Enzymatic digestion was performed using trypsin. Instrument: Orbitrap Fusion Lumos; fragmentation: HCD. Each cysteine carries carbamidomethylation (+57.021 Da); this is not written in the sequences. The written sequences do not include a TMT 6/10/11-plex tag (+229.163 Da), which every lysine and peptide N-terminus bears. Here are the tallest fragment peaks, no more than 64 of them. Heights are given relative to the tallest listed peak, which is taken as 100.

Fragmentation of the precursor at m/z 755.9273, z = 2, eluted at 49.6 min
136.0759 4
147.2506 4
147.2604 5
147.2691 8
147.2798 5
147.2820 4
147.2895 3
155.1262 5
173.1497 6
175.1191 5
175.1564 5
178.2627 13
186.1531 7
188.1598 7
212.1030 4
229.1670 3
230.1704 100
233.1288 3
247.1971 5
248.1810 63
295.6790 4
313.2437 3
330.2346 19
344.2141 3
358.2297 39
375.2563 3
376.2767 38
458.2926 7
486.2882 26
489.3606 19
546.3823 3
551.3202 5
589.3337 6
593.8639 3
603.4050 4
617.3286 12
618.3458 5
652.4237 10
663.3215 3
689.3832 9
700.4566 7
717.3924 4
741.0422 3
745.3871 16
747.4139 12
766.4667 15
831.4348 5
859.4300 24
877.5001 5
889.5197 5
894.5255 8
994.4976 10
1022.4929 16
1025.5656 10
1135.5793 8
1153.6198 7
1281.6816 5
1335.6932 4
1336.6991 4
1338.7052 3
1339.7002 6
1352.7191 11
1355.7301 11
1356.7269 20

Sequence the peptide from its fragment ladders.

The 2+ precursor ion, m/z 755.9273, has neutral mass 1509.840 Da.

Reading the y ions from the C-terminus, with water plus a proton (19.018) as the start:
y1 376.2767: +357.2589 = K(+229.16)
y2 489.3606: +113.0839 = L/I
y3 652.4237: +163.0631 = Y
y4 766.4667: +114.0430 = N
y5 894.5255: +128.0588 = Q
y6 1025.5656: +131.0401 = M
y7 1153.6198: +128.0542 = Q
Beyond the last y ion, up to the whole peptide (MH+): 357.23 = Q with the terminal +229.16

b ions read from the N-terminal end; the starting point is a proton (1.007):
b1 358.2297: +357.2224 = Q with the terminal +229.16
b2 486.2882: +128.0585 = Q
b3 617.3286: +131.0404 = M
b4 745.3871: +128.0585 = Q
b5 859.4300: +114.0429 = N
b6 1022.4929: +163.0629 = Y
b7 1135.5793: +113.0864 = L/I
Whole peptide (MH+, less water) minus the last b ion: 357.26 = K(+229.16)

QQMQNYLK, calculated mass 1509.838 Da, is the peptide that was matched. Telling L from I takes more than these masses.

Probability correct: 0.99
Labelled peaks:
* 136.0759 = immonium Y
* 230.1704 = intact tag
* 330.2346 = a1
* 358.2297 = b1
* 376.2767 = y1
* 458.2926 = a2
* 486.2882 = b2
* 489.3606 = y2
* 589.3337 = a3
* 617.3286 = b3
* 652.4237 = y3
* 717.3924 = a4
* 745.3871 = b4
* 747.4139 = precursor-NH3(2+)
* 766.4667 = y4
* 831.4348 = a5
* 859.4300 = b5
* 877.5001 = y5-NH3
* 894.5255 = y5
* 994.4976 = a6
* 1022.4929 = b6
* 1025.5656 = y6
* 1135.5793 = b7
* 1153.6198 = y7